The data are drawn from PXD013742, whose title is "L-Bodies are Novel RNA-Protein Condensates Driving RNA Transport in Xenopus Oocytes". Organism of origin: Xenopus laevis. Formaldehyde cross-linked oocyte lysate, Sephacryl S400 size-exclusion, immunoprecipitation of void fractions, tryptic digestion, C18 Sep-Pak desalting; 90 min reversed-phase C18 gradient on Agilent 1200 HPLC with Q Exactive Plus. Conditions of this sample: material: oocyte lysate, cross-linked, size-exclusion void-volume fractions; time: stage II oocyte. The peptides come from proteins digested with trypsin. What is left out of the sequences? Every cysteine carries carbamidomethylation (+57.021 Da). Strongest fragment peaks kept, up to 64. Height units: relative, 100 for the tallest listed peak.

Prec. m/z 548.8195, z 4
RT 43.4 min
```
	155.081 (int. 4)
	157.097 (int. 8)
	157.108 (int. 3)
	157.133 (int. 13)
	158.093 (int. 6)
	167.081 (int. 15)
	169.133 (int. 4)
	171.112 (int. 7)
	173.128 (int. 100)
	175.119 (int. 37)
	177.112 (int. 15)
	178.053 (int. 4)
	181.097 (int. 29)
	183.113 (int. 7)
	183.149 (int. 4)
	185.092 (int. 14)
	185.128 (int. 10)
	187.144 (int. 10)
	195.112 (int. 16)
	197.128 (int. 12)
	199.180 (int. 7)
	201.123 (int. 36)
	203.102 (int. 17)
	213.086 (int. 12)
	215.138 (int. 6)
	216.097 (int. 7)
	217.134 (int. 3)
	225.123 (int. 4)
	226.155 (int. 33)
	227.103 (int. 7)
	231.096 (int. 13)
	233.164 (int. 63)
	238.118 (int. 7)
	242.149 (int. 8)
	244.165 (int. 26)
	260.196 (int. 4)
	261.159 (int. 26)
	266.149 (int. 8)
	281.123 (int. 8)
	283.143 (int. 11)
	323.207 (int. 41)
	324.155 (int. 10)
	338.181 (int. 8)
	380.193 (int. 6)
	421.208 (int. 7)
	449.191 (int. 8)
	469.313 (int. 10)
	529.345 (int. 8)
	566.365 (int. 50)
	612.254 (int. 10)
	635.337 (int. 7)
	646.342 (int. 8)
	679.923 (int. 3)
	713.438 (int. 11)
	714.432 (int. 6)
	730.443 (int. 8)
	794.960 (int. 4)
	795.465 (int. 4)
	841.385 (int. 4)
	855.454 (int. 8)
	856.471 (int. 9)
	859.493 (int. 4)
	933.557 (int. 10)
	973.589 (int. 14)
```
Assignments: 175.119 [y1 +R] | 529.345 [y5] | 933.557 [y9] | 679.923 [y13²⁺] | 730.443 [y14²⁺ +T] | 794.960 [y15²⁺ +E] | 859.493 [y16²⁺ +E] | 261.159 [b2 +LF] | 157.108 [y1-H2O] | 158.093 [y1-NH3] | 233.164 [a2] | 795.465 [y15²⁺ iso1]
Plausible peptides:
1. LFITEETAVVRPHAVAAVLR, probability 90%
Elemental formula: C100H166N28O27
Calculated monoisotopic mass: 2191.2477 Da
Precursor mass error: +0.5 ppm
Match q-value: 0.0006
Stretches of unproven order: L1-F2, I3-T4, A8-R11, P12-V15, A16-L19